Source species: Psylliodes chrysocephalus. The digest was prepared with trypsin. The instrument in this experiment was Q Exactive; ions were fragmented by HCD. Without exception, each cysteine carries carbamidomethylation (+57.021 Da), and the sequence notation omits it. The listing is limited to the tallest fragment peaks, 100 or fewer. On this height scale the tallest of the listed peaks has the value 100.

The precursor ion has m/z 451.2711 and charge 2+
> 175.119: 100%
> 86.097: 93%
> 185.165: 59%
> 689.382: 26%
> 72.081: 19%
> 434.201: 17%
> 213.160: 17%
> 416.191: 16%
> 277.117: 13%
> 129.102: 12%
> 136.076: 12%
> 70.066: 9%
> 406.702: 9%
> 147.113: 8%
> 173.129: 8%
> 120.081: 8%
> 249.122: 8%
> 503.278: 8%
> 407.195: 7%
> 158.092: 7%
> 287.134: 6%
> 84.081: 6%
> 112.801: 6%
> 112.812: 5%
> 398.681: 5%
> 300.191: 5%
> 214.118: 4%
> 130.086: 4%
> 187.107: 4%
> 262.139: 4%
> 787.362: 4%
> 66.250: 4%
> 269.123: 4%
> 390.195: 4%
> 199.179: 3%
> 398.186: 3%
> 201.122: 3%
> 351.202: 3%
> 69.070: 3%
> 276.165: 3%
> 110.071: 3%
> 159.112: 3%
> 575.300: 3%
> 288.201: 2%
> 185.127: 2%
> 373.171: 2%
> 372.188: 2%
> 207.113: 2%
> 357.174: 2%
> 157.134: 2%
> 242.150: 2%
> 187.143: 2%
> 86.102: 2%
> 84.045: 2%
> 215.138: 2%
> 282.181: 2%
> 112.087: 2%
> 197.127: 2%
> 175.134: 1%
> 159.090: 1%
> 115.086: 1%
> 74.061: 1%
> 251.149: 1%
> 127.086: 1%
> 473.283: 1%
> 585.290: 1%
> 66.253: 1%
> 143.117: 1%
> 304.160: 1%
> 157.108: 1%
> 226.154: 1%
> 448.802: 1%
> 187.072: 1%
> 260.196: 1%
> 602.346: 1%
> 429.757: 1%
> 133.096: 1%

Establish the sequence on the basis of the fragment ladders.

With m/z 451.2711 and charge 2+, the precursor has a neutral mass of 900.528 Da.

y series read C-terminus first; origin at water plus a proton (19.018):
y1 147.113: +128.095 = K
y2 262.139: +115.026 = D
y3 390.195: +128.056 = Q
y4 503.278: +113.083 = L/I
y5 602.346: +99.068 = V
y6 689.382: +87.036 = S
From: last y ion; to: whole peptide (MH+); difference: 212.15 = a gap (could be L/I + V, in either order)

b ions: N-terminus first, starting mass one proton (1.007):
b2 213.160: +212.153 = a gap (could be L/I + V, in either order)
b3 300.191: +87.031 = S

These steps get as far as (212.153 Da)SVLQDK, leaving the gaps open. L stands for leucine or isoleucine, which have the same mass.

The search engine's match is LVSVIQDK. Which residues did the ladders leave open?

Gap 212.153 -> LV (212.152)
Whole peptide: calculated 900.528 Da, measured 900.528.

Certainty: firm
Peak annotations:
Imm-V	72.081
Imm-Q-NH3	84.045
Imm-K-NH3	84.081
Imm-L/I	86.097
y1-H2O	129.102
y1-NH3	130.086
y1	147.113
int. VS-CO	159.112
a2	185.165
int. VS	187.107
b2	213.160
int. IQ	242.150
y2	262.139
b3-H2O	282.181
b3	300.191
int. IQD	357.174
y3-H2O	372.188
y3-NH3	373.171
y3	390.195
y4	503.278
y5	602.346
y6	689.382